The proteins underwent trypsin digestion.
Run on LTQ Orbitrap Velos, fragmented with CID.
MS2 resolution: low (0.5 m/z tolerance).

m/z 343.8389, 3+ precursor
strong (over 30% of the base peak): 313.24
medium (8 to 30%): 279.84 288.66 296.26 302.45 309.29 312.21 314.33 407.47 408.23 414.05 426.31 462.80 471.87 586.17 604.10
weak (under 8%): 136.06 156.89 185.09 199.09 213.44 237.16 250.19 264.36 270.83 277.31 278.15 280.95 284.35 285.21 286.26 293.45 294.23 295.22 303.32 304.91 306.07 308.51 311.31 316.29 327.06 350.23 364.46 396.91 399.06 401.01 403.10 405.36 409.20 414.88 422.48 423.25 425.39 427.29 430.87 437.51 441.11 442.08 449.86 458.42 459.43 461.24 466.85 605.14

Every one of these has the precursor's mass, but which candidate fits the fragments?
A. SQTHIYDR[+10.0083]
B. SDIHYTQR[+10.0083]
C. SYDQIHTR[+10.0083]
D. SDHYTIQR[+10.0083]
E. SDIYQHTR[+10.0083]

D, which is SDHYTIQR[+10.0083]. Matching the b and y ions to the spectrum gives 7 for A, 9 for B, 4 for C, 11 for D and 6 for E.

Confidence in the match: 0.98
Matched peaks: immonium Y = 136.06 | y2-NH3 = 296.26 | a3 = 312.21 | y2 = 313.24 | y3-H2O = 408.23 | y3-H2O iso1 = 409.20 | y3 = 426.31 | y3 iso1 = 427.29 | y7-H2O 2+ = 462.80 | y7 2+ = 471.87 | b5-H2O = 586.17 | b5 = 604.10 | b5 iso1 = 605.14